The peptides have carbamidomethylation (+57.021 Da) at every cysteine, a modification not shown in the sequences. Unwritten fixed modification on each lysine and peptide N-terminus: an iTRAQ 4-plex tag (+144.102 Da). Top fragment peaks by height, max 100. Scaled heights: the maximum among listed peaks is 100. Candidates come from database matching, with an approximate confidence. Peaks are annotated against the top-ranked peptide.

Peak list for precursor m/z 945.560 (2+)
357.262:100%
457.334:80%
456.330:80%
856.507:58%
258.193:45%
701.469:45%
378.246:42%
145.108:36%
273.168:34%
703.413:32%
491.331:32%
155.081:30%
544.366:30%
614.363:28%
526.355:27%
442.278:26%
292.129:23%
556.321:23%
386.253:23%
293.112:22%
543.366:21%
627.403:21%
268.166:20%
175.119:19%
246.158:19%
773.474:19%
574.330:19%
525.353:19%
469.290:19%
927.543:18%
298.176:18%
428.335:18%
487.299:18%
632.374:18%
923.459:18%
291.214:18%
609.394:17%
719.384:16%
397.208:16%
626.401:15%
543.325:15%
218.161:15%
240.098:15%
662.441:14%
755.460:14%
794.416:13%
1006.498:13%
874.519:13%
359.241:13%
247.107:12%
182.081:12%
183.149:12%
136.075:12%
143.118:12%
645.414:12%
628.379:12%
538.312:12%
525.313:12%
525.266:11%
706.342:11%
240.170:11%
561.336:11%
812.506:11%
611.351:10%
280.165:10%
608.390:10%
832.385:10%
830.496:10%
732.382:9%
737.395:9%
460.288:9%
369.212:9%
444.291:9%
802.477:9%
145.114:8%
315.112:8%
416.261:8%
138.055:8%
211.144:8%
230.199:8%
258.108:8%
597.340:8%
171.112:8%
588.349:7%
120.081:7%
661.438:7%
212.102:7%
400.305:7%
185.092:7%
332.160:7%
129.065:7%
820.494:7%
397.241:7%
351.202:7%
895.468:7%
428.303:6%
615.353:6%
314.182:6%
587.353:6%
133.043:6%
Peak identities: {"tag ion": 145.108, "a(1)": 218.161, "b(1)": 246.158, "y(1)": 291.214, "b(2)": 359.241, "y(2)": 378.246, "b(3)-18": 442.278, "b(3)": 460.288, "y(3)": 491.331, "b(4)-18": 543.325, "b(4)": 561.336, "b(5)-18": 614.363, "b(5)": 632.374, "y(5)": 701.469, "b(6)": 703.413, "b(7)": 802.477, "y(6)-17": 812.506}
Shortlist: {"TLTTAAVSTAQPILSK": "almost certain"}
Calculated monoisotopic mass: 1889.1077 Da
Share of listed intensity explained: 21%
Bond coverage: 11 of 15
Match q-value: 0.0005
Protein match: Perilipin-3 (Plin3, Q9DBG5)
Position in protein: 69-84
Organism: Mus musculus
Neutral mass: 1889.105 Da
Residues whose order the peaks leave open: S8-Q11, P12-I13

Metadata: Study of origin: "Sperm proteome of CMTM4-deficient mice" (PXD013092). Material from Mus musculus was analysed. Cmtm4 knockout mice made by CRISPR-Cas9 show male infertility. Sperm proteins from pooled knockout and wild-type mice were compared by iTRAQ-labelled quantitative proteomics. Conditions of this sample: material: sperm; itraq mix: Cmtm4 knockout and wild type. The enzyme used for digestion was trypsin. Measured on Q Exactive.